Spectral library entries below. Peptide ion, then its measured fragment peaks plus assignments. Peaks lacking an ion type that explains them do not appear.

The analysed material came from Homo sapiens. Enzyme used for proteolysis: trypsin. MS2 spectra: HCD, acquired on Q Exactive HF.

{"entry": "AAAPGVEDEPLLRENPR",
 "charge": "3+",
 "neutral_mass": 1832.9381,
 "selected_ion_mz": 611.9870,
 "x": [141.103, 143.082, 155.082, 169.097, 175.119, 214.120, 254.150, 272.172, 386.215, 497.794, 498.222, 540.950, 562.317, 564.631, 619.830, 684.350, 733.884, 762.396, 802.415, 810.922, 846.437, 977.553],
 "height": [5, 27, 16, 10, 12, 7, 8, 32, 4, 25, 6, 77, 34, 4, 19, 42, 26, 100, 4, 87, 10, 4],
 "annotation": ["internal AP-CO", "b2+", "internal PG", "internal AP", "y1+", "b3+", "internal PGV", "y2+", "y3+", "y8++", "internal PGVED", "y14+++", "y9++", "y15+++", "y10++", "y11++", "y12++", "y13++", "y14-NH3++", "y14++", "y15++", "y8-NH3+"]}
Reliability: firm

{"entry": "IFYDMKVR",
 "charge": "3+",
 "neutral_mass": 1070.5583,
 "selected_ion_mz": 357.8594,
 "x": [84.082, 86.097, 104.053, 120.081, 136.076, 175.120, 233.165, 251.104, 261.160, 267.166, 274.188, 279.099, 283.145, 311.140, 324.679, 402.284, 406.211, 426.166, 479.745, 533.324, 631.328, 648.351, 811.417],
 "height": [5, 100, 7, 60, 37, 13, 11, 4, 3, 10, 10, 5, 29, 3, 5, 17, 16, 6, 10, 24, 3, 47, 15],
 "annotation": ["Imm-K-NH3", "Imm-L/I", "Imm-M", "Imm-F", "Imm-Y", "y1+", "a2+", "internal YD-CO", "b2+", "y4++", "y2+", "internal YD", "internal FY-CO", "internal FY", "y5++", "y3+", "y6++", "internal FYD", "y7++", "y4+", "y5-NH3+", "y5+", "y6+"]}
Reliability: firm